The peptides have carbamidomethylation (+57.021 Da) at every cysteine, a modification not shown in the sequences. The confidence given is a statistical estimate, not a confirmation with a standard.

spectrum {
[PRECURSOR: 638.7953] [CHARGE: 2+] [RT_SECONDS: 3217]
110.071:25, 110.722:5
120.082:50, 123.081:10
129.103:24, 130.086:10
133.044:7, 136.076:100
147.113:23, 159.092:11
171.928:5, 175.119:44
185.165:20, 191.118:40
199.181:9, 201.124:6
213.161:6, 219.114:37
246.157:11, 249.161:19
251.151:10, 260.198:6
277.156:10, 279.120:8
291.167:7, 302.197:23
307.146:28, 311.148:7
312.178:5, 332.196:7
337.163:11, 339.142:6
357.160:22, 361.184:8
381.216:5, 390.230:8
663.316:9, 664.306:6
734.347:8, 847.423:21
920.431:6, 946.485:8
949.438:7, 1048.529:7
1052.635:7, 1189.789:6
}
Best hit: CPVWAGLGECK
Confidence: near certain
Alternative assignments: n/a
Modifications: only the fixed ones | Molecular formula: C55H85N15O16S2 | Monoisotopic mass: 1275.5740 Da | Error: +1.6 ppm | Matched intensity: 21% | Bond coverage: 5 of 10 | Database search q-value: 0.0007 | From protein: Procollagen-proline 4-dioxygenase (PHATRDRAFT_49523, B7GAW7) | Residues whose order the peaks leave open: C1-V3, G6-E9
Peaks accounted for: 129.10 [y1-H2O+], 130.09 [y1-NH3+], 133.04 [a1+], 147.11 [y1+], 159.09 [imm W], 307.15 [y2+], 357.16 [b3+], 663.32 [y6+], 734.35 [y7+], 920.43 [y8+]
Likely also present: AFIVEVDNVGSK/2 at m/z 639.34, with 219.11 [b2+], 291.17 [y3+], 332.20 [b3+], 847.42 [y8+], 946.49 [y9+]

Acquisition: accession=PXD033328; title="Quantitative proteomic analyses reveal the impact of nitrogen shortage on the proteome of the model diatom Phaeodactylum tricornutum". Sample from Phaeodactylum tricornutum. Sample details: strain: Pt1 CCMP2561; material: cells; time: 7 days. Proteolytic enzyme: trypsin. The spectra come from Q Exactive HF, and fragmentation was by HCD.